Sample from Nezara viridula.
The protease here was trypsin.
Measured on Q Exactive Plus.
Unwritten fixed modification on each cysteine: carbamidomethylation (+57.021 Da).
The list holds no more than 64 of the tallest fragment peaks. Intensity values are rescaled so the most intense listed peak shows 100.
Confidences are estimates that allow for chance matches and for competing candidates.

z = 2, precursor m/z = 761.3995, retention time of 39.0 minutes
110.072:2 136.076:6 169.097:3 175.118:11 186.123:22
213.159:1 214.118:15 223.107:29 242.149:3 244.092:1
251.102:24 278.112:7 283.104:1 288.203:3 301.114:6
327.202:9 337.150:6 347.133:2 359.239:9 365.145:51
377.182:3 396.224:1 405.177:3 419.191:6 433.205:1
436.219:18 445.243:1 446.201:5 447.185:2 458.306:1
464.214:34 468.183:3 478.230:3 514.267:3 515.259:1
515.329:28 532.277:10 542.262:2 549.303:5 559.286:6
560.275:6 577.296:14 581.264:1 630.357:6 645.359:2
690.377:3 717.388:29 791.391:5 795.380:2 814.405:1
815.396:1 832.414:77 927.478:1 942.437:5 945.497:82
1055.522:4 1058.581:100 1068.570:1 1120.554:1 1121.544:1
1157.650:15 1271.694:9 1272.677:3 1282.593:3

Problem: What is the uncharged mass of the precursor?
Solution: 1520.784 Da. Working: subtract the proton mass 1.00728 from the m/z, then multiply by 2.

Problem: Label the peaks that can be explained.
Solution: 175.118 (y1 +R); 288.203 (y2 +L); 359.239 (y3 +A); 458.306 (y4 +V); 515.329 (y5 +G); 630.357 (y6 +D); 717.388 (y7 +S); 832.414 (y8 +D); 945.497 (y9 +I); 1058.581 (y10 +L); 1157.650 (y11 +V); 1271.694 (y12 +N); 251.102 (b2 +SY); 365.145 (b3 +N); 464.214 (b4 +V); 577.296 (b5 +L); 690.377 (b6 +I); 814.405 (y8-H2O); 927.478 (y9-H2O); 347.133 (b3-H2O); 446.201 (b4-H2O); 447.185 (b4-NH3); 559.286 (b5-H2O); 560.275 (b5-NH3); 223.107 (a2); 337.150 (a3); 436.219 (a4); 549.303 (a5); 186.123 (int NV-CO); 213.159 (int VL); 214.118 (int NV); 278.112 (int YN); 327.202 (int NVL); 377.182 (int YNV); 136.076 (imm Y)

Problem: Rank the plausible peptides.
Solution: {"SYNVLIDSDGVALR": "99%"}

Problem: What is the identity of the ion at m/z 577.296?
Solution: The m/z 577.296 peak is b5, meaning the first 5 residues (SYNVL), charge 1+.

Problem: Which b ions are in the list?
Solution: b2, b3, b4, b5 and b6.